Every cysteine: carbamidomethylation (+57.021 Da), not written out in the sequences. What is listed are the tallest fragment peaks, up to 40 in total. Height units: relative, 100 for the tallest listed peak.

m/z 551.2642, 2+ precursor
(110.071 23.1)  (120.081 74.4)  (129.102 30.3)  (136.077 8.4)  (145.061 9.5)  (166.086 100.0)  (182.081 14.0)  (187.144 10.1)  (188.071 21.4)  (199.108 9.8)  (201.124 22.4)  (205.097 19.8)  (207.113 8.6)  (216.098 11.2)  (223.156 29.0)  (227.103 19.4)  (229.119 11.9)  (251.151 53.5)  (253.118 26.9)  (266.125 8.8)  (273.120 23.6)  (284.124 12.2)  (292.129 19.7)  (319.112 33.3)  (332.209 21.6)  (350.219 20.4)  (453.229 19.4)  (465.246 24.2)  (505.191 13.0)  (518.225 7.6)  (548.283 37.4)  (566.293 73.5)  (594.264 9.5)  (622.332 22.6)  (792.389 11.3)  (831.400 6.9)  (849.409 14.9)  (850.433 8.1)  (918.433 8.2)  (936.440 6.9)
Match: HLVDTPEGSF (0.99)
Intensity explained: 67%
Cleavages seen: 7 of 9
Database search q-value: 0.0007
Taxon: Caenorhabditis elegans
Precursor neutral mass: 1100.514 Da
Stretches of unproven order: H1-L2, P6-E7
Labelled peaks:
110.071 Imm-H
120.081 Imm-F
145.061 int. GS
166.086 y_1
199.108 int. TP
223.156 a_2
227.103 int. PE
251.151 b_2
253.118 y_2
284.124 int. PEG
292.129 y_3-H2O
332.209 b_3-H2O
350.219 b_3
465.246 b_4
518.225 y_5-H2O
548.283 b_5-H2O
566.293 b_5
792.389 b_7
831.400 b_8-H2O
849.409 b_8
918.433 b_9-H2O
936.440 b_9

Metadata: Biological source: Caenorhabditis elegans. Recorded for this sample: strain: syp-4::ha(ie29); gfp::cosa-1(meIs8); genotype: HA-tagged SYP-4, GFP-tagged COSA-1; material: meiotic nuclei from germline; time: young adult (48 hours after L1); medium: peptone-enriched nematode growth medium with E. coli OP50; treatment: bait: anti-HA antibody (SYP-4::HA); extract: anti-HA immunoprecipitation, in-gel digestion. Enzyme: chymotrypsin.